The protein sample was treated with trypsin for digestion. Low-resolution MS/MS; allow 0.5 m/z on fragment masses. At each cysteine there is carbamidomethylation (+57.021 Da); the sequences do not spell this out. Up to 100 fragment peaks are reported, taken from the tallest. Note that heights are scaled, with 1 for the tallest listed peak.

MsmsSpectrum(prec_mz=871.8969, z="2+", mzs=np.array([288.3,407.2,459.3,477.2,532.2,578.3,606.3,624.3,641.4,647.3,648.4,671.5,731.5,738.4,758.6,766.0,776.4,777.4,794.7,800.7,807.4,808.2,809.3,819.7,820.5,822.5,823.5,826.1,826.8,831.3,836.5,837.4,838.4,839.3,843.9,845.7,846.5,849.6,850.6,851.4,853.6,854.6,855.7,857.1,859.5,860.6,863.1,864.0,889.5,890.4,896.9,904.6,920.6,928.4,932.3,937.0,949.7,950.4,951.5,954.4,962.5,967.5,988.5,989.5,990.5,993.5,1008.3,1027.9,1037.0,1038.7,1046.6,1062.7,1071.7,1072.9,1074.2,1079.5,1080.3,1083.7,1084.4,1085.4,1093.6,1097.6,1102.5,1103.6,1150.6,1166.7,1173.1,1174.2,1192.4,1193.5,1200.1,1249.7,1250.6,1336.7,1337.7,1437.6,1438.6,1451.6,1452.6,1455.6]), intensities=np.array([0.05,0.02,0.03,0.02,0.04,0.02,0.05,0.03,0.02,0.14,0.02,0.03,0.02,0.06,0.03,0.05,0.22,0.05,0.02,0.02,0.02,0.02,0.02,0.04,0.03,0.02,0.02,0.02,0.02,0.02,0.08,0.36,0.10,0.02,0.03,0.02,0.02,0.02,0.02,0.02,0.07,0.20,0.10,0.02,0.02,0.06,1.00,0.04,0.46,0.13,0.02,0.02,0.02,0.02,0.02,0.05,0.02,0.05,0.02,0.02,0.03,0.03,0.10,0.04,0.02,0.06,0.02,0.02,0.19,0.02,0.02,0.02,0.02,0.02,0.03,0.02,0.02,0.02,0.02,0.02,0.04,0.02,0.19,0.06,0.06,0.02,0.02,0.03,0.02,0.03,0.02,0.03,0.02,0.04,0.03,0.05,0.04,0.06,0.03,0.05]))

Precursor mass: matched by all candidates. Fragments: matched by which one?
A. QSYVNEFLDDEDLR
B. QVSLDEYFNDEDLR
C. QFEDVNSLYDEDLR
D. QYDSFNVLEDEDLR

D
Totals of matched b and y ions: 5 for A, 8 for B, 6 for C and 16 for D.

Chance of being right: 99%
Annotated peaks:
288.3	y2
477.2	b4-NH3
532.2	y4
624.3	b5-NH3
647.3	y5
648.4	y5 13C
738.4	b6-NH3
776.4	y6
777.4	y6 13C
836.5	b7-H2O
837.4	b7-NH3
838.4	b7-NH3 13C
854.6	b7
855.7	b7 13C
863.1	precursor-H2O++
889.5	y7
890.4	y7 13C
950.4	b8-NH3
951.5	b8-NH3 13C
967.5	b8
988.5	y8
989.5	y8 13C
1079.5	b9-NH3
1080.3	b9-NH3 13C
1102.5	y9
1103.6	y9 13C
1193.5	b10-H2O
1249.7	y10
1250.6	y10 13C
1336.7	y11
1337.7	y11 13C
1437.6	b12-H2O
1451.6	y12
1452.6	y12 13C
1455.6	b12